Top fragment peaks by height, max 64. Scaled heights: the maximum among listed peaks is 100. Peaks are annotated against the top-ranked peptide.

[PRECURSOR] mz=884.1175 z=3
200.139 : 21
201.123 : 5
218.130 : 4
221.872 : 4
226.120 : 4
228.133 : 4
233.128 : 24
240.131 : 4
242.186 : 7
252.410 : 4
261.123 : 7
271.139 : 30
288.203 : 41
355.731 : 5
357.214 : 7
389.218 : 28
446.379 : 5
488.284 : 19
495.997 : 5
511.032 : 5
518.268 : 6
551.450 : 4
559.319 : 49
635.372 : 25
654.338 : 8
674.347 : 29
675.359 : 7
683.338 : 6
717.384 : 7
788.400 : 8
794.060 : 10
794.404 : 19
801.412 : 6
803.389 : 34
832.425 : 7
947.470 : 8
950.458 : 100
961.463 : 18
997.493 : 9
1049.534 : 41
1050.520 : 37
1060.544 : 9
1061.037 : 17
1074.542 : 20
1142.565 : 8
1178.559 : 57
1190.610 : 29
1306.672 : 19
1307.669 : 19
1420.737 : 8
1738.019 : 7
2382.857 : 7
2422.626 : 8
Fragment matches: 201.123: internal VT, 233.128: internal PY-CO, 242.186: internal LK, 261.123: internal PY, 271.139: b2, 288.203: y2, 357.214: internal KEV, 389.218: internal PYK, 488.284: y4, 559.319: y5, 674.347: y6, 801.412: b13^2, 803.389: y7, 832.425: y14^2, 950.458: y8, 1049.534: y9, 1060.544: y18^2, 1061.037: y18^2 iso1, 1178.559: y10, 1190.610: y20^2, 1306.672: y11, 1307.669: y11 iso1
First choice: (carb)-NLPYKVTQDELKEVFEDAAEIR - 99%
Modifications: carbamylation on the N-terminus
Molecular formula: C117H184N30O40
Monoisotopic mass: 2649.3286 Da
Precursor error: +0.8 ppm
Intensity explained: 66%
Protein: Nucleolin (NCL, P19338)
Residues: 399-420
Taxon: Homo sapiens
Residues whose order the peaks leave open: N1-L2, P3-Y4, K5-Q8, D9-L11, A19-E20, I21-R22

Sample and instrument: Sample from Homo sapiens. The sample was digested using trypsin. The technique used to fragment the peptides was HCD.